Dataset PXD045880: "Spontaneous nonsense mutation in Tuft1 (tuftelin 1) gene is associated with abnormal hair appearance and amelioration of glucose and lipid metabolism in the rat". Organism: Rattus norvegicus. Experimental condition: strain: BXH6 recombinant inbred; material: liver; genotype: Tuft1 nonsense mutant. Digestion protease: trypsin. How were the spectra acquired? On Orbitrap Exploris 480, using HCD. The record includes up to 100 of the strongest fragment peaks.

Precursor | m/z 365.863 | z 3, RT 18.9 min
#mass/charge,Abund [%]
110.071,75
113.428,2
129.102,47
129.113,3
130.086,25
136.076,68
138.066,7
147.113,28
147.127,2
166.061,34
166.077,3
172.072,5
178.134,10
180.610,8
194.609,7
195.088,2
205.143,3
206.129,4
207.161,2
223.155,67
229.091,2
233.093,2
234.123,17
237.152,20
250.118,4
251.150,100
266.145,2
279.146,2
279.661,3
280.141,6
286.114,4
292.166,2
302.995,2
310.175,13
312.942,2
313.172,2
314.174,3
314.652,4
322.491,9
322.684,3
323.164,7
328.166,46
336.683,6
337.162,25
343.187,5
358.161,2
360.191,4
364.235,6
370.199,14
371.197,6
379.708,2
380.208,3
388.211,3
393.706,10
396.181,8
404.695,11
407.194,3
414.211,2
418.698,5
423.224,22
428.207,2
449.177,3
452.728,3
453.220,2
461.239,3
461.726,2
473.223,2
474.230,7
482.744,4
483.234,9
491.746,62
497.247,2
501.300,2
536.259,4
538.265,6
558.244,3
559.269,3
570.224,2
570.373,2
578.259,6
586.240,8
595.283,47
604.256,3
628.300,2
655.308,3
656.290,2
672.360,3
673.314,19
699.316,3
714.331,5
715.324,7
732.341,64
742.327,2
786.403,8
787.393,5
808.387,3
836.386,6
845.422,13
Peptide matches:
- IHLHGNNYK, 99%
PTMs: none; Elemental formula: C49H74N16O13; Order not shown by the fragments: none
Fragment ions: 147.113 y1, 310.175 y2, 538.265 y4, 595.283 y5, 732.341 y6, 845.422 y7, 423.224 y7++, 491.746 y8++, 251.150 b2, 364.235 b3, 501.300 b4, 279.661 b5++, 672.360 b6, 336.683 b6++, 786.403 b7, 393.706 b7++, 129.102 y1-H2O, 130.086 y1-NH3, 292.166 y2-H2O, 407.194 y3-NH3, 578.259 y5-NH3, 715.324 y6-NH3, 358.161 y6-NH3++, 483.234 y8-NH3++, 328.166 b6-NH3++, 223.155 a2, 360.191 parent-NH3+++, 172.072 int GN, 195.088 int HG, 229.091 int NN, 286.114 int GNN, 388.211 int HLH, 449.177 int GNNY, 110.071 immonium H, 136.076 immonium Y